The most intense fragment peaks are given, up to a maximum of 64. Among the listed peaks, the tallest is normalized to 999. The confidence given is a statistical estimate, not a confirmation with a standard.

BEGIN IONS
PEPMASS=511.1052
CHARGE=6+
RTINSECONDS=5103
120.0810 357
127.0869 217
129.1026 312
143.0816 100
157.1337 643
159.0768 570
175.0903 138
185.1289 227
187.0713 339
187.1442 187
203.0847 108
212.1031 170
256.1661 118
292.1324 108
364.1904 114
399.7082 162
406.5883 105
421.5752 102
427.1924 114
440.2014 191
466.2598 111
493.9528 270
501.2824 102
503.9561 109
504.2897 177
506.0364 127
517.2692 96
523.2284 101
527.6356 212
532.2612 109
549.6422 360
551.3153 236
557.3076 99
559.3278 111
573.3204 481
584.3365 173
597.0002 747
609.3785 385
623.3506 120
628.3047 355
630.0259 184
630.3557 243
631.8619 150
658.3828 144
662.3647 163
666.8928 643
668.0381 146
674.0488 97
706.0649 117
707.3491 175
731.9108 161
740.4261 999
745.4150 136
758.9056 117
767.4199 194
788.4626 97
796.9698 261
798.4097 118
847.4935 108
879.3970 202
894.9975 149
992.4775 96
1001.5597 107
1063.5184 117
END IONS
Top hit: DAAKNQVAMNPNNTIFDAKRLIGRKFE, strong, 90%
Calculated monoisotopic mass: 3060.5927 Da
Precursor mass error: -1.7 ppm
Share of listed intensity explained: 38%
Bonds covered: 9 of 26
Neutral mass: 3060.588 Da
Order not shown by the fragments: D1-A2, A3-Q6, M9-N13, A18-E27
Assigned peaks:
- 609.3785: y10++
- 406.5883: y10+++
- 666.8928: y11++
- 740.4261: y12++
- 493.9528: y12+++
- 796.9698: y13++
- 847.4935: y14++
- 187.0713: b2
- 628.3047: b6
- 364.1904: b7++
- 798.4097: b8
- 399.7082: b8++
- 658.3828: y11-NH3++
- 731.9108: y12-NH3++
- 159.0768: a2
- 427.1924: internal PNNT
- 120.0810: F immonium

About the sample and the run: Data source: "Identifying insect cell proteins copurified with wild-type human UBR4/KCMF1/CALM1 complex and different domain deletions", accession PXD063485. The sample was prepared from Trichoplusia ni. Sample details: strain: High Five cells; material: purified recombinant human UBR4/KCMF1/CALM1 complex with copurified insect proteins; extract: HisTrap affinity and size-exclusion purification. The peptides result from digestion with Asp-N. MS2 spectra: HCD, acquired on Orbitrap Exploris 480.